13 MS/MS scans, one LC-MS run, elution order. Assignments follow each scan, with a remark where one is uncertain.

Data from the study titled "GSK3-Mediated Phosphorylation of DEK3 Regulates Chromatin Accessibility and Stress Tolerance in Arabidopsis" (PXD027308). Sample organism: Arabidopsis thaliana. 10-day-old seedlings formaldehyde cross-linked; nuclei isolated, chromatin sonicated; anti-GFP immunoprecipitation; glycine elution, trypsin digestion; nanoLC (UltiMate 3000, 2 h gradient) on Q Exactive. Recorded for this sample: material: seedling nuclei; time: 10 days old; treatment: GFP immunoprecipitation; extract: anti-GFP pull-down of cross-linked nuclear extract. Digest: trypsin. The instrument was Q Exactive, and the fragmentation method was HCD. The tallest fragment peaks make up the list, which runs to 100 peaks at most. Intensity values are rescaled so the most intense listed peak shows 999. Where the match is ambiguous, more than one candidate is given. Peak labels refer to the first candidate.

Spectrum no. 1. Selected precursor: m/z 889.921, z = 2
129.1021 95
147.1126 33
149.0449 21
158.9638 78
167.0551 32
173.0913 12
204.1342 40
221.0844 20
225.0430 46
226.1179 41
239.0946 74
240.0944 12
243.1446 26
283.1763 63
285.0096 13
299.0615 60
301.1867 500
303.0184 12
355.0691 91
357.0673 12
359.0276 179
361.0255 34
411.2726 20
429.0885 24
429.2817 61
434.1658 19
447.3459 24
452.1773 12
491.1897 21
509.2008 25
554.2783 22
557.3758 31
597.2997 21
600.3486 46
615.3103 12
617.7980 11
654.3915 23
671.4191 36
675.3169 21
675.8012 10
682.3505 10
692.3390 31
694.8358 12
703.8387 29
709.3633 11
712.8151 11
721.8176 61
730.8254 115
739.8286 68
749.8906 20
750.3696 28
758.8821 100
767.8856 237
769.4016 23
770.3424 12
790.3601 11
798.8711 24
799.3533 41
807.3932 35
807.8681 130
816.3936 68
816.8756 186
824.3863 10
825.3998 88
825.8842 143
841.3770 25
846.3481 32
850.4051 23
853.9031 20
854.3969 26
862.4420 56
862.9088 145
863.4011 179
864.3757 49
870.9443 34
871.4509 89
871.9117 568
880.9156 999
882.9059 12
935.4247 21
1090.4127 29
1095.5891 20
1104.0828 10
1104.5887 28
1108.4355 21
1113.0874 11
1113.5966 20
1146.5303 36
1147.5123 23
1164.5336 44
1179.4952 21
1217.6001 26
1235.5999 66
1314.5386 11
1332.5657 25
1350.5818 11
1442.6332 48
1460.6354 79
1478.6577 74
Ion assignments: precursor-H2O²⁺ 880.9156, y3 301.1867, y14²⁺ 767.8856, b15²⁺ 816.8756, b15-H2O²⁺ 807.8681, b13-H2O²⁺ 730.8254, y14-H2O²⁺ 758.8821, y1-H2O 129.1021, y15²⁺ 825.3998, b13-H2O 1460.6354, b13 1478.6577, y15-H2O²⁺ 816.3936, b13²⁺ 739.8286, y11 1235.5999, y3-H2O 283.1763, y4 429.2817, y2 204.1342, y6 671.4191, y1 147.1126, y5 557.3758, b10-H2O 1090.4127, y11-H2O 1217.6001, internal-NK 243.1446, y6-NH3 654.3915, y8-H2O 935.4247, y4-H2O 411.2726, y7 824.3863, y12²⁺ 682.3505
ID: EDGNKPGKEDNKKPGK with a calcium ion in place of two protons (+37.947 Da); the site is not settled
Confidence in the match: 0.90
Protein's organism: Staphylococcus aureus; Measured neutral mass: 1777.827 Da

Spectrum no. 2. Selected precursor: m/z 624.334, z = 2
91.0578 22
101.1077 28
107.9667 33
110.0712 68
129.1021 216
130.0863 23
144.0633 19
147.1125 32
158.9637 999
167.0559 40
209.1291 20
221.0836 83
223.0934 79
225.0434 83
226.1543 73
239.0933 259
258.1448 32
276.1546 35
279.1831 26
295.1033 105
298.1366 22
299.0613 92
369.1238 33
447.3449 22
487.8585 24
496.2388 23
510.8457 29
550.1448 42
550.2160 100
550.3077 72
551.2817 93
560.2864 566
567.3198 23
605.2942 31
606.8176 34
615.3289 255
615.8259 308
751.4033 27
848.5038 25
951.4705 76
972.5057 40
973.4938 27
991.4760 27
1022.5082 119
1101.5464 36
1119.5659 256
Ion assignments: y10²⁺ 560.2864, precursor-NH3²⁺ 615.8259, y10 1119.5659, precursor-H2O²⁺ 615.3289, y1-H2O 129.1021, y9 1022.5082, b10²⁺ 551.2817, y8 951.4705, b2 226.1543, b9 972.5057, b10 1101.5464, y2 276.1546, y2-H2O 258.1448, y1 147.1125, y5-H2O 605.2942, a1 101.1077, y6 751.4033, b3-H2O 279.1831, y1-NH3 130.0863, b2-NH3 209.1291
ID: KPAAEKPVEEK + a sodium ion in place of a proton (+21.982 Da) (site open)
Confidence in the match: 0.90
Protein's organism: Arabidopsis thaliana; Measured neutral mass: 1246.653 Da

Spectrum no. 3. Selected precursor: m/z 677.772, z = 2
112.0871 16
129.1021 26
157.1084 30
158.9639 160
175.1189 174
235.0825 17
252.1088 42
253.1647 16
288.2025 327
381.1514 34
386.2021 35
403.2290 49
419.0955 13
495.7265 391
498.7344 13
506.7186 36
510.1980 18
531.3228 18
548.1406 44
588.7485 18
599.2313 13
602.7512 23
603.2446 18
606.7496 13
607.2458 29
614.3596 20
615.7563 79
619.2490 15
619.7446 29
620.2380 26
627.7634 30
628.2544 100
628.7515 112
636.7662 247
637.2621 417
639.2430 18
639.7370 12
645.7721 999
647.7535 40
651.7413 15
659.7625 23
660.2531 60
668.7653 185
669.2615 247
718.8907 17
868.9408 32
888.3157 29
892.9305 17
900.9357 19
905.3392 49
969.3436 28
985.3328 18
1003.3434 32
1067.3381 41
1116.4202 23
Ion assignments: precursor-CH4SO²⁺ 645.7721, y2 288.2025, precursor-NH3²⁺ 669.2615, precursor-H2O²⁺ 668.7653, y1 175.1189, y3 403.2290, b2 252.1088, b8 1067.3381, y3-NH3 386.2021, b3 381.1514, b8-CH4SO 1003.3434, y1-H2O 157.1084, b7-CH4SO 888.3157, b9-CH4SO 1116.4202, y5-CH4SO 614.3596, b4 510.1980, y4 531.3228, b2-NH3 235.0825, immonium R-NH3 112.0871
ID: NHEEEM(+15.99)KDLR with a calcium ion in place of two protons (+37.947 Da) (unlocalised)
Confidence in the match: 0.90
Protein's organism: Homo sapiens; Measured neutral mass: 1353.529 Da

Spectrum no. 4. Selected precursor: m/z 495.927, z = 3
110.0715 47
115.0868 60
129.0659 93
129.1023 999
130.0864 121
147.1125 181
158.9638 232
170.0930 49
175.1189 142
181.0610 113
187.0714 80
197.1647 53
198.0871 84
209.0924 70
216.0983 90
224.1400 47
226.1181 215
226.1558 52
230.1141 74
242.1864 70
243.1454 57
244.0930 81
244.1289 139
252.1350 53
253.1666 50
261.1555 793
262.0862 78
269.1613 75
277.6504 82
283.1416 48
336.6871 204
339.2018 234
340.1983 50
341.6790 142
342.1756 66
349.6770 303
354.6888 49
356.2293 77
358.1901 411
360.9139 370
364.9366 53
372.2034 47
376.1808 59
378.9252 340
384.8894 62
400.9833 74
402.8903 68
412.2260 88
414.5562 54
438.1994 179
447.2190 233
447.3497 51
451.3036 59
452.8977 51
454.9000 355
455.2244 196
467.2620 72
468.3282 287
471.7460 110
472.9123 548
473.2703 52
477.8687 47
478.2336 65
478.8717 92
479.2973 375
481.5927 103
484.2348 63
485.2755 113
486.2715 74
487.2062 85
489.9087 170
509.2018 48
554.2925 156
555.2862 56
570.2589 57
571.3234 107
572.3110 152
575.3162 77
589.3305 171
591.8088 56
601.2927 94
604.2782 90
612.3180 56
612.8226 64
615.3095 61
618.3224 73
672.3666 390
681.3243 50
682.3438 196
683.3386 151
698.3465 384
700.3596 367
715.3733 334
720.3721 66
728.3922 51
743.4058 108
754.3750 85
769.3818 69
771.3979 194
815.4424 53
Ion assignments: y1-H2O 129.1023, y2 261.1555, y6²⁺ 358.1901, a6 672.3666, y6-NH3 698.3465, b6 700.3596, y6 715.3733, y6-NH3²⁺ 349.6770, b3-NH3 339.2018, y4 447.2190, internal-PK(+43.01)AD 455.2244, b7 771.3979, y1 147.1125, b5-H2O 554.2925, b6-NH3 683.3386, b6-H2O²⁺ 341.6790, y2-NH3 244.1289, y1-NH3 130.0864, b4 485.2755, a7 743.4058, y5-NH3 601.2927, b7-NH3 754.3750, b5-H2O²⁺ 277.6504, b3 356.2293, y5 618.3224, b4-H2O 467.2620, b2 242.1864, y7-NH3 769.3818, b6-NH3²⁺ 342.1756, y3 376.1808, y2-H2O 243.1454, internal-APK(+43.01) 340.1983
ID: KLNESQAPK(+43.01)ADNK
Confidence in the match: 0.90
Modified residues: carbamylation on K9; Calculated mass: 1484.7583 Da; Protein's organism: Staphylococcus aureus; Measured neutral mass: 1484.759 Da; Residues whose order the peaks leave open: K1-L2, S5-Q6

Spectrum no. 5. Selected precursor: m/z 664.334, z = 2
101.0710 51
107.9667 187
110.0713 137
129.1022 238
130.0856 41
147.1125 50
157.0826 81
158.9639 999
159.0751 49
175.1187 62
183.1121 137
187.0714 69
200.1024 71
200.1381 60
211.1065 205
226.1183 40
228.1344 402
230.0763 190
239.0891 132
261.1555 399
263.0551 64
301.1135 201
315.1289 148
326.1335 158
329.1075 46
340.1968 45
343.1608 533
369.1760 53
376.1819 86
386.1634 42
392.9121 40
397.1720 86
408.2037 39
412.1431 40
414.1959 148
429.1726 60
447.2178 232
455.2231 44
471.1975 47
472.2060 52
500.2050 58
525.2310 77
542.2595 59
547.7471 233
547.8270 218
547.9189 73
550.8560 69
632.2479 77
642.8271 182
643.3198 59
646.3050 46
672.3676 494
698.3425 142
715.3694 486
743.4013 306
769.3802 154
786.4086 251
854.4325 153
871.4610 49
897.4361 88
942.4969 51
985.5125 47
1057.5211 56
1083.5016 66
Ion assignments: b3 343.1608, y6 715.3694, b2 228.1344, y2 261.1555, y7 786.4086, y1-H2O 129.1022, y4 447.2178, b2-NH3 211.1065, internal-NDA 301.1135, internal-ND 230.0763, b3-NH3 326.1335, y7-NH3 769.3802, internal-DAQ 315.1289, b4 414.1959, y6-NH3 698.3425, y8-NH3 897.4361, y3 376.1819, b4-NH3 397.1720, b5-NH3 525.2310, internal-AQ 200.1024, internal-DA 187.0714, y10-NH3 1083.5016, internal-NDAQ 429.1726, a2 200.1381, b5 542.2595, immonium Q 101.0710, y1 147.1125, internal-DA-CO 159.0751, y9 985.5125, internal-APK(+43.01) 340.1968, internal-PK(+43.01)AD 455.2231, internal-DAQA 386.1634, y1-NH3 130.0856
ID: LNDAQAPK(+43.01)ADNK
Confidence in the match: 0.90
Modified residues: carbamylation on K8; Calculated mass: 1326.6528 Da; Protein's organism: Staphylococcus aureus; Measured neutral mass: 1326.653 Da; Residues whose order the peaks leave open: L1-N2, P7-K8

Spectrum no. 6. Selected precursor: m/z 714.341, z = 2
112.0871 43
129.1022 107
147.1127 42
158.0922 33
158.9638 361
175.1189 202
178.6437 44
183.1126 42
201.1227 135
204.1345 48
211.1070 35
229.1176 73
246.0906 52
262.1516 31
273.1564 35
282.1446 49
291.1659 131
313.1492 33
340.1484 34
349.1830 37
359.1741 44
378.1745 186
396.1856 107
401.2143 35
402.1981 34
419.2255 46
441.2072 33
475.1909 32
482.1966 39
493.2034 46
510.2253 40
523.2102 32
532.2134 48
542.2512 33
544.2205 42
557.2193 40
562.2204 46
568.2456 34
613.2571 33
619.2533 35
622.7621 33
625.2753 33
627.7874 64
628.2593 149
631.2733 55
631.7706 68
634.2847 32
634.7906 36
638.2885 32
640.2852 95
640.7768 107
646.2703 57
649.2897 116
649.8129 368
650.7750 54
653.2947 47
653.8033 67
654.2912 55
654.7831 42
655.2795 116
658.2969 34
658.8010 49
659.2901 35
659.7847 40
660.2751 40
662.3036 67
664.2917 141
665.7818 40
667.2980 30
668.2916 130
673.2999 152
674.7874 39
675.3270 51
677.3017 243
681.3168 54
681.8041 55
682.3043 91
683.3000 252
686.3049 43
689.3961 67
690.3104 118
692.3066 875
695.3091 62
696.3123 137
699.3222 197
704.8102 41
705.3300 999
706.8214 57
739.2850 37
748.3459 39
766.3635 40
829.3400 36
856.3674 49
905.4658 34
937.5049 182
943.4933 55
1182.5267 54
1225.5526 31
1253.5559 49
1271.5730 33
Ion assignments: no assignments
ID: no reliable match
Measured neutral mass: 1426.667 Da

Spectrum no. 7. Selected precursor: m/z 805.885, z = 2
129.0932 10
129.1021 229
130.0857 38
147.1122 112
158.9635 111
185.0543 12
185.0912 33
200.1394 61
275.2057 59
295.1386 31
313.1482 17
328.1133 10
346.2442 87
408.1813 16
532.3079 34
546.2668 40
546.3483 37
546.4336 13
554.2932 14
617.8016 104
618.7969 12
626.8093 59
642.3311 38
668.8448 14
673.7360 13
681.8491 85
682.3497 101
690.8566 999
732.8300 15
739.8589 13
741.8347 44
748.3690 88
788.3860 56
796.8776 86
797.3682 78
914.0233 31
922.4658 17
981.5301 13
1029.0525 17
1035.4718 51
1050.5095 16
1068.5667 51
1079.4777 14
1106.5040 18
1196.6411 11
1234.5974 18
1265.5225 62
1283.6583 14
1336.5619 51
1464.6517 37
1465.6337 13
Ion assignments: y13²⁺ 690.8566, y1-H2O 129.1021, y1 147.1122, y13-NH3²⁺ 682.3497, y14²⁺ 748.3690, y3 346.2442, precursor-H2O²⁺ 796.8776, y13-H2O²⁺ 681.8491, precursor-NH3²⁺ 797.3682, b12 1265.5225, internal-AK 200.1394, y2 275.2057, y10 1068.5667, b13 1336.5619, y1-NH3 130.0857, y12²⁺ 642.3311, b14 1464.6517, internal-PS 185.0912, internal-PSQ-H2O 295.1386, internal-PSQ 313.1482, internal-GE(+21.98)AK 408.1813, b14²⁺ 732.8300, y5 554.2932, y12 1283.6583, y14-NH3²⁺ 739.8589, y9 981.5301, b3 328.1133
ID: DDPSQSTNVLGEAKK + a sodium ion in place of a proton (+21.982 Da) (site open)
Confidence in the match: 0.90
Protein's organism: Staphylococcus aureus; Measured neutral mass: 1609.755 Da

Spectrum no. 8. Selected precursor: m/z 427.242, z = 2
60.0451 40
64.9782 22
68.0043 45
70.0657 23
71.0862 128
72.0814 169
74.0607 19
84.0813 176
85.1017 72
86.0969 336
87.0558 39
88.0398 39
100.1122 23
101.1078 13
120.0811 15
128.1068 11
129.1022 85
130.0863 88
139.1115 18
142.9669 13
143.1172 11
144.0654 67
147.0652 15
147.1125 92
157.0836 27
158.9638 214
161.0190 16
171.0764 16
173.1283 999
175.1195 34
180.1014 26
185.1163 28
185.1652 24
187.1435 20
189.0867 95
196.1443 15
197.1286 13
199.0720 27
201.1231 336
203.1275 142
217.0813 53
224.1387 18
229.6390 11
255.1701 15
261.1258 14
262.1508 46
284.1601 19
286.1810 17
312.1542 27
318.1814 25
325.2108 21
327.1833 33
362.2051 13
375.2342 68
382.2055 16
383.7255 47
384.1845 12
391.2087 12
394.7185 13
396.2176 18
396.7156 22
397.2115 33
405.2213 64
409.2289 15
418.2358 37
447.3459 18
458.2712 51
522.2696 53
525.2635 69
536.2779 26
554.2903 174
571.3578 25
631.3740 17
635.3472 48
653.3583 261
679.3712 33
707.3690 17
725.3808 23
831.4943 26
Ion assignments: no assignments
ID: no peptide assigned
Measured neutral mass: 852.469 Da

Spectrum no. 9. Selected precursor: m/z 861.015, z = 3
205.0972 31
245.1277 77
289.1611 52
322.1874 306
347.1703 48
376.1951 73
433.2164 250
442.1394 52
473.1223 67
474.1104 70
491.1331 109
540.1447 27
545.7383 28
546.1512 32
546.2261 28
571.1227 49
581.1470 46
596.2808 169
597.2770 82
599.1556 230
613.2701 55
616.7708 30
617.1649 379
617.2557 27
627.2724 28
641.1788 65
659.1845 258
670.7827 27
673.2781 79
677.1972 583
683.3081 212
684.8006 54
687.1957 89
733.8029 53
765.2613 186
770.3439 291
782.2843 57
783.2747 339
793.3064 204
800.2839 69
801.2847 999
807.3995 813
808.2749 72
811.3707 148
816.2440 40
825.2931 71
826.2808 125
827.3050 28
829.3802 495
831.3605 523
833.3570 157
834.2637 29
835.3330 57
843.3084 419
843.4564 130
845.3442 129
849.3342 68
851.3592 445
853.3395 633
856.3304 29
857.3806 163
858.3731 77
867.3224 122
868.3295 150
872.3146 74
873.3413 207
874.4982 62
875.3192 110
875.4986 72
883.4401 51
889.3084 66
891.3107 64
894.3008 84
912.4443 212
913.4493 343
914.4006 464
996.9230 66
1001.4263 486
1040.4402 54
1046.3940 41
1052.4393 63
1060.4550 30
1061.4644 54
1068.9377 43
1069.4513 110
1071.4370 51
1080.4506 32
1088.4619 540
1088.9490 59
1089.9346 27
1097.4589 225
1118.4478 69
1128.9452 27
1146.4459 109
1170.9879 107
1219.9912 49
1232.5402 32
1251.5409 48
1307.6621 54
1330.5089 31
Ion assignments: y12 1088.4619, y11 1001.4263, y10 914.4006, y8 770.3439, y5 433.2164, y26-H3PO4²⁺ 1097.4589, y7 683.3081, y6 596.2808, y9 857.3806, y19-H3PO4²⁺ 833.3570, y26²⁺ 1146.4459, y27-H3PO4²⁺ 1170.9879, y4 376.1951, y23-H3PO4²⁺ 996.9230, b18-NH3²⁺ 782.2843, y24-H3PO4²⁺ 1040.4402, b13-H3PO4 1061.4644, y3 289.1611, y12-NH3 1071.4370, y27²⁺ 1219.9912, y13 1251.5409, b4 347.1703, y25-H3PO4²⁺ 1068.9377, b16-H3PO4 1232.5402, b16 1330.5089, b16-H3PO4²⁺ 616.7708, y13-H2O²⁺ 617.2557
ID: AAFGGSGGRGS(+79.97)SSGGGYSSGSSSYGSGGR
Confidence in the match: 0.40
Other contenders: AAFGGSGGRGSS(+79.97)SGGGYSSGSSSYGSGGR [0.30]; AAFGGSGGRGSSS(+79.97)GGGYSSGSSSYGSGGR [0.20]; AAFGGS(+79.97)GGRGSSSGGGYSSGSSSYGSGGR [0.05]
Protein's organism: Homo sapiens; Measured neutral mass: 2580.023 Da

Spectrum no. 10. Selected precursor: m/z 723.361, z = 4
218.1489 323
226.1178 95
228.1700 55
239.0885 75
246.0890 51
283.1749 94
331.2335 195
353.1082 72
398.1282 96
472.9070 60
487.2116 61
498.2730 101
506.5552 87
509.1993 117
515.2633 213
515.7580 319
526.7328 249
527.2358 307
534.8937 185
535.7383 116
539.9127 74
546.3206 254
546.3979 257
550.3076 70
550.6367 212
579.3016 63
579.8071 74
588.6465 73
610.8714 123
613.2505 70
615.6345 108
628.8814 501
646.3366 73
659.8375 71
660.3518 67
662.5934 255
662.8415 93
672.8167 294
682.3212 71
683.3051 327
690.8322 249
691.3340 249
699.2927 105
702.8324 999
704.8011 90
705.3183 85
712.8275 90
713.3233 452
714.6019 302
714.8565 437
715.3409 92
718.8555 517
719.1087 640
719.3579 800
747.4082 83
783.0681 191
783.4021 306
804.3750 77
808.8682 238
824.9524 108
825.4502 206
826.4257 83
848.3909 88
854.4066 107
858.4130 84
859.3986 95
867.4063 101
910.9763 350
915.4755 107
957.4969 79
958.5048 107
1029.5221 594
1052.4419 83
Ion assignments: precursor-NH3⁴⁺ isotope 719.3579, precursor-NH3⁴⁺ 719.1087, y10 1029.5221, precursor-H2O⁴⁺ 718.8555, y18²⁺ 910.9763, y2 218.1489, b10-NH3²⁺ 527.2358, y23³⁺ isotope 783.4021, b10-H2O²⁺ 526.7328, b16-H2O²⁺ 808.8682, y10²⁺ 515.2633, y16²⁺ isotope 825.4502, y3 331.2335, y23³⁺ 783.0681, b10²⁺ 535.7383, y16²⁺ 824.9524, y14³⁺ 498.2730, b17²⁺ 867.4063, b4-H2O 398.1282, internal-KPG 283.1749, y8-NH3 858.4130, y11²⁺ isotope 579.8071, y17³⁺ 588.6465, b12-NH3²⁺ 613.2505, y16³⁺ 550.3076, y11²⁺ 579.3016
ID: EDGNKPGKEDGN(+0.98)GVHVVKPGDTVNDIAK
Confidence in the match: 0.80
Measured neutral mass: 2889.415 Da

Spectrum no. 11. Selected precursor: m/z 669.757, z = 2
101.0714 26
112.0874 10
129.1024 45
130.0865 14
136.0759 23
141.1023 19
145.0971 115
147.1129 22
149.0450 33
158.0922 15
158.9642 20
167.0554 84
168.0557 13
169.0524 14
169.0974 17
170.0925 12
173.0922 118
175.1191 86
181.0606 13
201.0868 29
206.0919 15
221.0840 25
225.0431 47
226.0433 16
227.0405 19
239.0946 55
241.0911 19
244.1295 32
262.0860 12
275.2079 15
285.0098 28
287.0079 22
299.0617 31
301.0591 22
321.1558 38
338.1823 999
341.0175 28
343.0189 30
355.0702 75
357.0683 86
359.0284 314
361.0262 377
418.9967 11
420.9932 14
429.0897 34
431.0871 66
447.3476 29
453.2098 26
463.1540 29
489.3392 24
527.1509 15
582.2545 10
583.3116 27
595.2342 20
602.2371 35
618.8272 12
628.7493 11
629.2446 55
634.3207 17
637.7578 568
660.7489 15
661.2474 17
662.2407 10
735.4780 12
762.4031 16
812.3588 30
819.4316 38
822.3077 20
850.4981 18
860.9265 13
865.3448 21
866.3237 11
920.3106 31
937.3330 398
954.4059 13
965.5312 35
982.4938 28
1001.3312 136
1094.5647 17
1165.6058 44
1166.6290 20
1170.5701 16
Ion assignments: y2 338.1823, precursor-CH4SO²⁺ 637.7578, b8-CH4SO 937.3330, b8 1001.3312, y1 175.1191, y2-NH3 321.1558, y6 812.3588, b4-CH4SO 463.1540, immonium Q 101.0714, y3 453.2098, immonium Y 136.0759, b7-CH4SO 822.3077, precursor-NH3²⁺ 661.2474, y1-NH3 158.0922, precursor-H2O²⁺ 660.7489, b4 527.1509, b2 262.0860, immonium R-NH3 112.0874, y4 582.2545
ID: NM(+15.99)QDMVEDYR with a sodium ion in place of a proton (+21.982 Da); the site is not settled
Confidence in the match: 0.90
Protein's organism: Homo sapiens; Measured neutral mass: 1337.499 Da

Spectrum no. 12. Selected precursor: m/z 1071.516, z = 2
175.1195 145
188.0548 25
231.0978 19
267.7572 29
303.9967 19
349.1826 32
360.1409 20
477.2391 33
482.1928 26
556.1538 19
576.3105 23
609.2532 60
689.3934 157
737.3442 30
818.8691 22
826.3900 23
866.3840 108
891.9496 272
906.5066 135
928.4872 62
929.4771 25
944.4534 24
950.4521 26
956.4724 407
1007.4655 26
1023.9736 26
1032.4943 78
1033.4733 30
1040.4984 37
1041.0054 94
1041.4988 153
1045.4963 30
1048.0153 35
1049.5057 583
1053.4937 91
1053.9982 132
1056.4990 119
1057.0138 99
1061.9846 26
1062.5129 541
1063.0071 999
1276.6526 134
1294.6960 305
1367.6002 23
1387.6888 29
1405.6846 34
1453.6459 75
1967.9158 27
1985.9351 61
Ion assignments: no assignments
ID: no confident match
Measured neutral mass: 2141.017 Da

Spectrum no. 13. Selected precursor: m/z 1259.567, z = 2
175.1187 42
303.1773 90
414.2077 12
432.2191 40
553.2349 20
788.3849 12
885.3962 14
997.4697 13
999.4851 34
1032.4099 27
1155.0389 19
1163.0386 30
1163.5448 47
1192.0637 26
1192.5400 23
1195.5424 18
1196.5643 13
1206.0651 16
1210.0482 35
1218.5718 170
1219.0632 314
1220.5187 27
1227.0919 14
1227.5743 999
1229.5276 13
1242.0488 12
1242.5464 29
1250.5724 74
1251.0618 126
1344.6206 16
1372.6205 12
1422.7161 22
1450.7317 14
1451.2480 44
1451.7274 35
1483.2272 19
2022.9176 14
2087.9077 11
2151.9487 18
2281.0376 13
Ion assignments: precursor-CH4SO²⁺ 1227.5743, precursor-NH3²⁺ 1251.0618, y2 303.1773, precursor-H2O²⁺ 1250.5724, y1 175.1187, y3 432.2191, y8 999.4851, y10-H2O 1242.5464, b8 1032.4099, b18-CH4SO 2151.9487, a11 1344.6206, b17-CH4SO 2022.9176, y7-NH3 885.3962, y10-CH4SO 1196.5643, y3-H2O 414.2077, y6 788.3849, b11 1372.6205
ID: EQQNAFYEILNM(+15.99)PNLNEEQR with a sodium ion in place of a proton (+21.982 Da) (unlocalised)
Confidence in the match: 0.40
Measured neutral mass: 2517.119 Da